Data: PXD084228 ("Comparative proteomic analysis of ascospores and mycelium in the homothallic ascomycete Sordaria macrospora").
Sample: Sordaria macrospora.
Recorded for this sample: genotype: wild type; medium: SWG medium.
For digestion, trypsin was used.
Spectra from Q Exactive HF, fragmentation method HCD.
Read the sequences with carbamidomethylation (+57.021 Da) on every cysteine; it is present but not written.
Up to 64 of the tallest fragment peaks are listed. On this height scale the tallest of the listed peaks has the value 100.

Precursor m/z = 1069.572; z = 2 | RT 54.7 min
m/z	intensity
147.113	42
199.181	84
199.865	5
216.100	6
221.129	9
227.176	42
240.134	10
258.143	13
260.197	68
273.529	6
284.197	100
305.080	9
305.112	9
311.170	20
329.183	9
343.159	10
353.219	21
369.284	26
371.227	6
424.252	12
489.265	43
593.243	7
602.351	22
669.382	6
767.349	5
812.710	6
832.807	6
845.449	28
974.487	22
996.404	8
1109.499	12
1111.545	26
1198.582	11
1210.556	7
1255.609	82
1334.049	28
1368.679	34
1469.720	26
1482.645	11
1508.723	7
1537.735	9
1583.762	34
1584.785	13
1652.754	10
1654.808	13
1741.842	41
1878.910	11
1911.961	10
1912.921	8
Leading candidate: LIGLSANTLGSHEGWINDIK
Certainty: 0.99
Mods: none
Chemical formula: C95H152N26O30
Intensity explained: 77%
Bonds covered: 16 of 19
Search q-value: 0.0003
From protein: Thioredoxin domain-containing protein (SMACR_07435, A0A8S8ZLW2)
Organism: Sordaria macrospora
Residues the ladder does not order: G14-W15, N17-D18
Matched peaks: 284.197 -> b3+; 199.181 -> a2+; 1255.609 -> y11+; 260.197 -> y2+; 489.265 -> y4+; 147.113 -> y1+; 227.176 -> b2+; 1741.842 -> y16+; 1368.679 -> y12+; 1583.762 -> y14+; 845.449 -> y7+; 1469.720 -> y13+; 1111.545 -> y9+; 602.351 -> y5+; 974.487 -> y8+; 311.170 -> internal NTL-H2O; 258.143 -> internal GLS; 1654.808 -> y15+; 1198.582 -> y10+; 1878.910 -> b18+; 1911.961 -> y18+; 240.134 -> internal GLS-H2O; 343.159 -> internal IND; 329.183 -> internal NTL; 669.382 -> b7+; 371.227 -> internal IGLS